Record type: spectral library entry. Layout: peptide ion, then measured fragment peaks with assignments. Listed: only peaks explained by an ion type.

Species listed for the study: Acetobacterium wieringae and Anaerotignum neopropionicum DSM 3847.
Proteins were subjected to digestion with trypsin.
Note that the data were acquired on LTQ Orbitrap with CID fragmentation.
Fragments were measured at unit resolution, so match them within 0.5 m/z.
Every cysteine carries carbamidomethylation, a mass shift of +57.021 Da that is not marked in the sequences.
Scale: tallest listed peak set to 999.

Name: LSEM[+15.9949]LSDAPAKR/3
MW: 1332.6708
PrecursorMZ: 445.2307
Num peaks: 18
175.20 21 y1
201.10 26 b2
236.15 133 y4++
271.60 564 y5++
372.83 182 y7++
374.42 70 y3
429.35 159 y8++
471.24 86 y4
502.85 389 y9++
542.54 106 y5
543.62 28 y5 isotope
558.36 218 y10-H2O++
567.31 999 y10++
601.96 80 y11-H2O++
610.91 866 y11++
744.44 48 y7
774.37 100 b7-H2O
792.27 74 b7
P(correct): 99%

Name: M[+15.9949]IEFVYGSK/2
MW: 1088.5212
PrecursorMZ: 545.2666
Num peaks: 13
233.14 294 a2
261.05 261 b2
372.20 30 b3-H2O
390.34 143 b3
454.41 310 y4
455.46 39 y4 isotope
537.39 214 b4
636.27 124 b5
700.31 452 y6
701.31 49 y6 isotope
799.41 90 b6
800.54 43 b6 isotope
829.44 999 y7
P(correct): 99%